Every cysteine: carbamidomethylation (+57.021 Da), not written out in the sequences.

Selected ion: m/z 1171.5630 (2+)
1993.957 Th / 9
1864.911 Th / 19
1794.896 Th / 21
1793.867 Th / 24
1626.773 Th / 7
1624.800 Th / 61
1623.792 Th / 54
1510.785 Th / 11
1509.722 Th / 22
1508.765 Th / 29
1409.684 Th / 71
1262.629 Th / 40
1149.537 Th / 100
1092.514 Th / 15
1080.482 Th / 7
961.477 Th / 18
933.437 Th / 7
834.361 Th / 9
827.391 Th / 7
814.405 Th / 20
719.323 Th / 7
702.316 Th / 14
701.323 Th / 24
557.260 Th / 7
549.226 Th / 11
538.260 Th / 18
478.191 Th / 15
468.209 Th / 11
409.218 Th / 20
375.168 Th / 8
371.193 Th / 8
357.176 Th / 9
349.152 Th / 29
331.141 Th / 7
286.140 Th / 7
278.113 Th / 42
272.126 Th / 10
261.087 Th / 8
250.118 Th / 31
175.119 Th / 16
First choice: NYAEAK(ac)DVFLGMFLYEYAR, 90%
PTMs: acetylation on K6
Formula: C110H156N24O31S
Calculated monoisotopic mass: 2341.1089 Da
Share of listed intensity explained: 89%
Bonds covered: 16 of 18
Protein match: Albumin (ALB, P02768)
Organism: Homo sapiens
Stretches of unproven order: N1-Y2, Y17-A18
Fragment matches:
1993.957 Th / 9 y16
1864.911 Th / 19 y15
1794.896 Th / 21 n/a
1793.867 Th / 24 y14
1626.773 Th / 7 n/a
1624.800 Th / 61 b14-NH3
1623.792 Th / 54 y13
1510.785 Th / 11 n/a
1509.722 Th / 22 n/a
1508.765 Th / 29 y12
1409.684 Th / 71 y11
1262.629 Th / 40 y10
1149.537 Th / 100 y9
1092.514 Th / 15 y8
1080.482 Th / 7 b9
961.477 Th / 18 y7
933.437 Th / 7 b8
834.361 Th / 9 b7
827.391 Th / 7 n/a
814.405 Th / 20 y6
719.323 Th / 7 b6
702.316 Th / 14 b6-NH3
701.323 Th / 24 y5
557.260 Th / 7 n/a
549.226 Th / 11 b5
538.260 Th / 18 y4
478.191 Th / 15 b4
468.209 Th / 11 n/a
409.218 Th / 20 y3
375.168 Th / 8 n/a
371.193 Th / 8 internal EAK(ac)
357.176 Th / 9 internal AK(ac)D
349.152 Th / 29 b3
331.141 Th / 7 b3-H2O
286.140 Th / 7 internal K(ac)D
278.113 Th / 42 b2
272.126 Th / 10 internal AEA
261.087 Th / 8 b2-NH3
250.118 Th / 31 a2
175.119 Th / 16 y1

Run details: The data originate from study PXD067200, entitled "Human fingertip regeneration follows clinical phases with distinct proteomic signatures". Derived from Homo sapiens. Sample conditions: material: wound fluid; clinical group: fingertip amputation wound; treatment: silicone finger cap. For digestion, trypsin was used. For these measurements the instrument was Q Exactive HF.